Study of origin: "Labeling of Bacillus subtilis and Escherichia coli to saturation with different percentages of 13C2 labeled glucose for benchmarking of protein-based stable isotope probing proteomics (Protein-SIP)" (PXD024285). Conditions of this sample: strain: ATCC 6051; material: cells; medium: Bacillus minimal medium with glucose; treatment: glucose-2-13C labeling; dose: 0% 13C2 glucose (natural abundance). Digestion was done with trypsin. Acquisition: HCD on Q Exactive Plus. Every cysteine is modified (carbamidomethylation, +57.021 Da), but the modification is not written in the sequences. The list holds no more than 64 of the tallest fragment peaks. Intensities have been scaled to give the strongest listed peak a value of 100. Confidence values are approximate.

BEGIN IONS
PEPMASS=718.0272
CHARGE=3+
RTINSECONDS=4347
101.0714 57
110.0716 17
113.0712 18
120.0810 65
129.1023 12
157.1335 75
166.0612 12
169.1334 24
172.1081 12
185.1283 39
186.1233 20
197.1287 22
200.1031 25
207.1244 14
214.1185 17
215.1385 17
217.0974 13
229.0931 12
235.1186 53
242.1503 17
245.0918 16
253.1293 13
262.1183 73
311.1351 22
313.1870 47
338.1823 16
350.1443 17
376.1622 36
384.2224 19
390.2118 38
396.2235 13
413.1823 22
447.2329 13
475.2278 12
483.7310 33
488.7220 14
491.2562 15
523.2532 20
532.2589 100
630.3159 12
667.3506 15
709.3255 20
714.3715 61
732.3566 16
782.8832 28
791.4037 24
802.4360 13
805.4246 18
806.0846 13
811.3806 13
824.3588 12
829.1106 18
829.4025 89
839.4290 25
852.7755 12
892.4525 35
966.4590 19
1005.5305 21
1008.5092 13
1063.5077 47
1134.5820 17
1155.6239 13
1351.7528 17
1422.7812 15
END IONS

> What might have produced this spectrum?
FNNVLTSNGAEITGTKDWGK [secure]

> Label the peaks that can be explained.
120.0810 immonium F, 129.1023 y1-18, 186.1233 y2-18, 245.0918 b2-17, 262.1183 b2, 376.1622 b3, 390.2118 y3, 447.2329 a4, 475.2278 b4, 732.3566 y14^2+, 782.8832 y15^2+, 791.4037 y7, 839.4290 y16^2+, 892.4525 y8, 966.4590 b18-17^2+, 1005.5305 y9, 1134.5820 y10

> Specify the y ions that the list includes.
y3, y7, y8, y9, y10, y14, y15 and y16.

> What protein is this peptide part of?
Small ribosomal subunit protein bS6 (rpsF, P21468, Bacillus subtilis), residues 26 to 45.

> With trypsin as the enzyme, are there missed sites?
Number missed: 1, directly after K16.

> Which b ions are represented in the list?
b2, b3 and b4.